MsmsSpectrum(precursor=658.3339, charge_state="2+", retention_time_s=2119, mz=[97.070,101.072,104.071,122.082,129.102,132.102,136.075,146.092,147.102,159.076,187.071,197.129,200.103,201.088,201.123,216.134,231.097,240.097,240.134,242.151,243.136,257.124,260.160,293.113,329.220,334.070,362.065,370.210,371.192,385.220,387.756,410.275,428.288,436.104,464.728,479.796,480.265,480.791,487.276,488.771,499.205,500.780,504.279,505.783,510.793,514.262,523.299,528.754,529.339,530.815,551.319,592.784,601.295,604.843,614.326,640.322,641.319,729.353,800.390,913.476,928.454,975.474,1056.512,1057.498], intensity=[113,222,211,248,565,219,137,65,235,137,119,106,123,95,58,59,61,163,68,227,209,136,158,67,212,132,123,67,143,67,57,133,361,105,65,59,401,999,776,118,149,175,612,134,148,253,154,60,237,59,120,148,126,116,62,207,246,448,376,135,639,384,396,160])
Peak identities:
- 132.102: y1 +L
- 260.160: y2 +Q
- 385.220: b3 +REV
- 514.262: b4 +E
- 601.295: b5 +S
- 729.353: b6 +Q
- 800.390: b7 +A
- 928.454: b8 +Q
- 464.728: b8^2+
- 1056.512: b9 +Q
- 528.754: b9^2+
- 592.784: b10^2+ +Q
- 242.151: y2-18
- 243.136: y2-17
- 370.210: y3-18
- 371.192: y3-17
- 101.072: immonium Q
Matches:
1. REVESQAQQQL [confident, 99%]
PTMs: none; Theoretical neutral mass: 1314.6528 Da; Intensity explained: 29%; Organism: Homo sapiens

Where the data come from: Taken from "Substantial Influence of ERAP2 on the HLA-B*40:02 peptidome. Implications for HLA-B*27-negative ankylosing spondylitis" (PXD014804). Sample species: Homo sapiens. Recorded for this sample: strain: HMy2.C1R transfected with HLA-B*40:02; material: B lymphoblastoid cells; extract: HLA class I-bound peptides (W6/32 immunoaffinity, acid elution). Data were acquired on peptides that had not been treated with a protease. The instrument was Q Exactive, and the fragmentation method was HCD.